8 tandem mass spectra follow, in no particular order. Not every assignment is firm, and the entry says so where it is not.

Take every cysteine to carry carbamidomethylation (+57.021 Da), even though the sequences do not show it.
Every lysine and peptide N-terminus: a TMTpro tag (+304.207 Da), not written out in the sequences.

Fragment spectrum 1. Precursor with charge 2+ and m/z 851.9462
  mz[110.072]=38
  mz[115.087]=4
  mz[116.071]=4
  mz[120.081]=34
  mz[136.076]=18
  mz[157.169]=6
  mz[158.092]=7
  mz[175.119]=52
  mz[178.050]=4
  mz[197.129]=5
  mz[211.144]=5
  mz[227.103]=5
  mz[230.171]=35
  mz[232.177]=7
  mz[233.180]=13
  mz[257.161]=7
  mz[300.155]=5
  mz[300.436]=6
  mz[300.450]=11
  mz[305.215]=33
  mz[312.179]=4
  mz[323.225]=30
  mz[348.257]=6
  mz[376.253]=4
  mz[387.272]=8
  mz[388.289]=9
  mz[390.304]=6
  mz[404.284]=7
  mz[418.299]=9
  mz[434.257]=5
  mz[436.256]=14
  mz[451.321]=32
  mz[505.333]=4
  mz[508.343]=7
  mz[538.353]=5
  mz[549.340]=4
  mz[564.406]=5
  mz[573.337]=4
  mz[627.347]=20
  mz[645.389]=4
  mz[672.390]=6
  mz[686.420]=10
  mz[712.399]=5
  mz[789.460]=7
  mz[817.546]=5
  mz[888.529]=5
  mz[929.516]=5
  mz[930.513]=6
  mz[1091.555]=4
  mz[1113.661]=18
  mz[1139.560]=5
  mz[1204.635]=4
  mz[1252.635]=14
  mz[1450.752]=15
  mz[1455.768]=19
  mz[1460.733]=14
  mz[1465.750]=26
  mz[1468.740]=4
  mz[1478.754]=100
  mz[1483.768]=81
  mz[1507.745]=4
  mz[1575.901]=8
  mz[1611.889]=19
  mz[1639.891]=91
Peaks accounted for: no assignments
Suggested sequence: not identified

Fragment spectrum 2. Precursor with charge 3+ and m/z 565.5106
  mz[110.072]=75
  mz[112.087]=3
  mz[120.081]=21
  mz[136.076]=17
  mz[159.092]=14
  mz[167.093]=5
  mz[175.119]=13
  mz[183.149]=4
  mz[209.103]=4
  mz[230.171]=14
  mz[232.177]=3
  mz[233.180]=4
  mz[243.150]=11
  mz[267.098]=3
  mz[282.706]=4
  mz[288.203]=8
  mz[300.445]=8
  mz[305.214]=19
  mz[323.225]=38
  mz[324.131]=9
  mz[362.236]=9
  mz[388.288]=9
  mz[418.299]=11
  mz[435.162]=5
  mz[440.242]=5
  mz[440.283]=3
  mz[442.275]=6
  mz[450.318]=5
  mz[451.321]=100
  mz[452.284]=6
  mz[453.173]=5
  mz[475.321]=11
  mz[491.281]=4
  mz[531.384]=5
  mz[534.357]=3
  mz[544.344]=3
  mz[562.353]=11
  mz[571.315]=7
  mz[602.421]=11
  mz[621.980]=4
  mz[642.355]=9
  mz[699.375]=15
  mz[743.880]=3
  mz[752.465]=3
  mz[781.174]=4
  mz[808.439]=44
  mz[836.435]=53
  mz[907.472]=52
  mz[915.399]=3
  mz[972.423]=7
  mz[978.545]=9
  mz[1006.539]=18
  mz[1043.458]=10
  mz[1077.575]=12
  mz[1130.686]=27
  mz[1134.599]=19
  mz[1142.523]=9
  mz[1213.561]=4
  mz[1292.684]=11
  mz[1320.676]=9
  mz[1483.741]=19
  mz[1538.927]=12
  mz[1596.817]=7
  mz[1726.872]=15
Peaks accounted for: no assignments
Suggested sequence: none found

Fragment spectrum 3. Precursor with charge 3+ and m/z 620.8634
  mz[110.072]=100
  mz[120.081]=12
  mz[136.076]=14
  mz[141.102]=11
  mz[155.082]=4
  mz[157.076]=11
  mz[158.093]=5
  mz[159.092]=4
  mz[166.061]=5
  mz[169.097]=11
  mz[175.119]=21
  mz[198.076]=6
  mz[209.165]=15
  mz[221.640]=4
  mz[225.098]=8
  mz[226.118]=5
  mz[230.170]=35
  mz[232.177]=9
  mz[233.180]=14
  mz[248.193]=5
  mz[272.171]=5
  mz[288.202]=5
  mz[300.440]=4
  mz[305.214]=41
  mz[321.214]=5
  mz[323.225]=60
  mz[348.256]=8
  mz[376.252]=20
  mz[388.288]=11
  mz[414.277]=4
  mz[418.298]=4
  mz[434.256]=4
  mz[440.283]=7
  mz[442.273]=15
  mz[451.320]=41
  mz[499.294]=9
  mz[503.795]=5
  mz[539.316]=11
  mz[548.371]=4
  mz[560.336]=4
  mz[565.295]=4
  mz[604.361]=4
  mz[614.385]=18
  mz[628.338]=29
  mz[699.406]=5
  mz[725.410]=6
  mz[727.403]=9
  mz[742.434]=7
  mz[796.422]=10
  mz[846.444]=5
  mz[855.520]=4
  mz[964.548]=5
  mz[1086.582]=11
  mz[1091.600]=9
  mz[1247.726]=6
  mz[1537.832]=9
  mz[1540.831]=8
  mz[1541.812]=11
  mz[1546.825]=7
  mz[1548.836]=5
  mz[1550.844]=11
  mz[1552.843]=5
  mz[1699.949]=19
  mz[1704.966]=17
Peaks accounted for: no assignments
Suggested sequence: no confident match

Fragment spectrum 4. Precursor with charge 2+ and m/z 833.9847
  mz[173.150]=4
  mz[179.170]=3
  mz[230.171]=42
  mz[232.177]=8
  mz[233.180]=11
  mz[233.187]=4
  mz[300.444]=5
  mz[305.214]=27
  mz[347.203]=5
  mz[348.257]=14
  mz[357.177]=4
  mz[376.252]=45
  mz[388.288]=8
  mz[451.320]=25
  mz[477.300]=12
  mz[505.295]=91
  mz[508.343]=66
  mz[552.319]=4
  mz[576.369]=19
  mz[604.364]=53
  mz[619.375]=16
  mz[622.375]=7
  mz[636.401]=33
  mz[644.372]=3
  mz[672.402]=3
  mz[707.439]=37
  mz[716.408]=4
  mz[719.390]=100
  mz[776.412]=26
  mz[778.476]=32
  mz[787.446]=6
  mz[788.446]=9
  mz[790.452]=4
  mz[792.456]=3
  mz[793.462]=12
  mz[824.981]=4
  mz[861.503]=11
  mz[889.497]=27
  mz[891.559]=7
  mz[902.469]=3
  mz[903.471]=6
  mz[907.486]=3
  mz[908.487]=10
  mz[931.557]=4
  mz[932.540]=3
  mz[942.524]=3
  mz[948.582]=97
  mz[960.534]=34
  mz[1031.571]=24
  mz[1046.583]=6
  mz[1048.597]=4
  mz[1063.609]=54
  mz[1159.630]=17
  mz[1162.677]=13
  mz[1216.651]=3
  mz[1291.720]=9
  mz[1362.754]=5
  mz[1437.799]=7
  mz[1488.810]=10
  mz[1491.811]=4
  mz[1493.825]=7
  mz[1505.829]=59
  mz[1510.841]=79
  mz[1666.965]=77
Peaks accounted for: [(451.320, "y1+"), (508.343, "y2+"), (1063.609, "y7+"), (1291.720, "y9+"), (376.252, "b1+"), (604.364, "b3+"), (1159.630, "b8+"), (1216.651, "b9+"), (1046.583, "y7-NH3+"), (348.257, "a1+"), (576.369, "a3+"), (824.981, "prec-H2O++"), (1666.965, "prec+"), (305.214, "whole tag")]
Suggested sequence: ADLVNDLNGK
Chance of being right: 0.15
Runners-up: ADLVNDLGNK (0.10)
These differ by one swap of neighbours.

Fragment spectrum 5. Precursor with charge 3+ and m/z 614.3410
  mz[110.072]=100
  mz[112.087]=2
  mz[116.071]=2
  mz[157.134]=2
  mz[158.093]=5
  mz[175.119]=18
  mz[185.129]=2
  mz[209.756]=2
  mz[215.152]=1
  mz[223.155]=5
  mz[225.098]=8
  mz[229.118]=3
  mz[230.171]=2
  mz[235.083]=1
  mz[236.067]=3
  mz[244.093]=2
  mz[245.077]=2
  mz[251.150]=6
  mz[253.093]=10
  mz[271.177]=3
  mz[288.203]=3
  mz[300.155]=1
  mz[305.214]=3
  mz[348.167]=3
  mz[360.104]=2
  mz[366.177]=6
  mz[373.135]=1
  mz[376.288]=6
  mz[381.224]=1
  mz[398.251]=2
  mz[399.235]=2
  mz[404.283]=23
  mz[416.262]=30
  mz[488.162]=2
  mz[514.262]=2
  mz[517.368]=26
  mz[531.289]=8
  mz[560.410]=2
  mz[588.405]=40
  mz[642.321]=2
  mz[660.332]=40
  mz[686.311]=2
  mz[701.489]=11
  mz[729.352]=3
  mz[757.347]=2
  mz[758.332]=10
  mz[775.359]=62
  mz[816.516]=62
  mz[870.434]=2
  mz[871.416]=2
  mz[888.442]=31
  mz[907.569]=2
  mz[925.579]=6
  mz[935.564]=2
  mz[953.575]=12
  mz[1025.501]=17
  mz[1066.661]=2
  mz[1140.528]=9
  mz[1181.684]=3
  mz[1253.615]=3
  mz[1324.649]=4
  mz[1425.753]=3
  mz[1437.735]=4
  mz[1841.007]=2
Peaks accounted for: [(175.119, "y1+"), (288.203, "y2+"), (1324.649, "y11+"), (1437.735, "y12+"), (404.283, "b1+"), (517.368, "b2+"), (158.093, "y1-NH3+"), (271.177, "y2-NH3+"), (376.288, "a1+"), (1841.007, "prec+"), (112.087, "imm R-NH3"), (305.214, "whole tag")]
Suggested sequence: VLEESSSYPRTLR
Chance of being right: 0.55

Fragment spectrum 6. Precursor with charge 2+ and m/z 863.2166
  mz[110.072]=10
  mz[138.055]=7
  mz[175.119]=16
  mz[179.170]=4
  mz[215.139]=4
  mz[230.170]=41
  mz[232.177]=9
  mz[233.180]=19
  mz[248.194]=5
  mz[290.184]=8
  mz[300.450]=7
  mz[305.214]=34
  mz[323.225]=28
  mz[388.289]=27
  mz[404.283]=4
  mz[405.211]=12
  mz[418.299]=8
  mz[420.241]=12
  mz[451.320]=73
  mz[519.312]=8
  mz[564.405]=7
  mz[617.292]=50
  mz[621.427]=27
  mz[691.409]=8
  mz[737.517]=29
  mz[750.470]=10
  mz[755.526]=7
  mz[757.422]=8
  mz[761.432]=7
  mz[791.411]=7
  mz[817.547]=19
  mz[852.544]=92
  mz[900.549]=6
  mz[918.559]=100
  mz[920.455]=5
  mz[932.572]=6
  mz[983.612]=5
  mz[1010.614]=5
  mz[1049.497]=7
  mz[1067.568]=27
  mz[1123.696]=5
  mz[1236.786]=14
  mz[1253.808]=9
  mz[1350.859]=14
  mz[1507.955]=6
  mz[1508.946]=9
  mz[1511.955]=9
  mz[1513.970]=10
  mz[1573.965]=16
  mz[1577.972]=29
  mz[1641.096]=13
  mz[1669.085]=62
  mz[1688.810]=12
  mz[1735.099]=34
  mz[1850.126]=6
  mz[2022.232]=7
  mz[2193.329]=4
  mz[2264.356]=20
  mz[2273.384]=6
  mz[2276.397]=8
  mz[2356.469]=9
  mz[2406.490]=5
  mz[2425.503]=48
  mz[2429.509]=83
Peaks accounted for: no assignments
Suggested sequence: unassigned

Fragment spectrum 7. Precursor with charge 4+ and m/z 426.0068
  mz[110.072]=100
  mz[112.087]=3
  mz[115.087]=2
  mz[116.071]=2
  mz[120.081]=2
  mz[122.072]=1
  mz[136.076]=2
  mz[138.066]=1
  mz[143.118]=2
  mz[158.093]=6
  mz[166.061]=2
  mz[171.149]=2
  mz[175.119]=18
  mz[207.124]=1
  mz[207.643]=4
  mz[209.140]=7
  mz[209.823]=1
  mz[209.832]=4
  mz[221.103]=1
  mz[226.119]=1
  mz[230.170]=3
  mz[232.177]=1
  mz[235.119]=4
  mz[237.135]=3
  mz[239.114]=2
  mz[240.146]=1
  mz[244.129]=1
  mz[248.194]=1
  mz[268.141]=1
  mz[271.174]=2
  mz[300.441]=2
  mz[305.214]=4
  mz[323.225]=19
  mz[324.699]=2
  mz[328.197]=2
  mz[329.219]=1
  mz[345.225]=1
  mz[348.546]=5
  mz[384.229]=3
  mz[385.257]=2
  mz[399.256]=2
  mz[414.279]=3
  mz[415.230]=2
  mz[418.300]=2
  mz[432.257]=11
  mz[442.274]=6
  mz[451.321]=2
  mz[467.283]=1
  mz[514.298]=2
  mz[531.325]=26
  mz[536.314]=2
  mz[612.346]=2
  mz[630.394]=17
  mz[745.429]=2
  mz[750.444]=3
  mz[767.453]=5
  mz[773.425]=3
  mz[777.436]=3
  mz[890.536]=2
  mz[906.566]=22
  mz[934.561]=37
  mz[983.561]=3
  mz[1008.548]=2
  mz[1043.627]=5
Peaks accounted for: no assignments
Suggested sequence: unknown

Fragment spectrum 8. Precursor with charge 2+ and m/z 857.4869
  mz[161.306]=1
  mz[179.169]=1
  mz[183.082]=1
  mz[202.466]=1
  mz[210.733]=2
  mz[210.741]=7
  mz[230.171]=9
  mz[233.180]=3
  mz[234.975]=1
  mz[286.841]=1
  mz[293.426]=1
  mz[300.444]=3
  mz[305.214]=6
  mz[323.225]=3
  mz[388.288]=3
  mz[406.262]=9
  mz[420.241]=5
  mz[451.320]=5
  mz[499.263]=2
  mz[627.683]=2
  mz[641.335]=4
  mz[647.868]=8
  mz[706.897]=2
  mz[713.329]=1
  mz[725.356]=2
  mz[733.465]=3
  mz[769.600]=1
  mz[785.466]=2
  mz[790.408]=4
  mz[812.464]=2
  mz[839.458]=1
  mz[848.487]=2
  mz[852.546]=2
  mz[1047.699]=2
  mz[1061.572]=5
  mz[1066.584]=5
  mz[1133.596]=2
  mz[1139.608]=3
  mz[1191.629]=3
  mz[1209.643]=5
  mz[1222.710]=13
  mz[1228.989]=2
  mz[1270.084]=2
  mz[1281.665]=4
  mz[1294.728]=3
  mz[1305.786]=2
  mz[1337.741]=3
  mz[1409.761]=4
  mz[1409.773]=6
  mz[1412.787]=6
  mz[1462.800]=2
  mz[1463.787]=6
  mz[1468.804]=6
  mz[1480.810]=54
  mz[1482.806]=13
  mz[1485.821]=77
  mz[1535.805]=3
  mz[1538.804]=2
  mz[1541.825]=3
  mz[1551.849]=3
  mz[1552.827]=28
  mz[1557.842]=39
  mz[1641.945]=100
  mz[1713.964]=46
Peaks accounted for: no assignments
Suggested sequence: not identified

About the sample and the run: Species sampled: Homo sapiens. Heart tissue reduced/alkylated (TCEP, chloroacetamide), SP3 Lys-C/trypsin digestion, TiO2 then Fe-NTA phosphopeptide enrichment, TMTpro labelling, high-pH reversed-phase fractionation into 12 fractions, nanoLC C18 on Q Exactive HF-X, DDA top15 HCD. Digestion of the proteins employed trypsin. Acquired on Q Exactive HF-X. These are deconvoluted peaks, so an ion of higher charge, the precursor included, can appear at its 1+ m/z.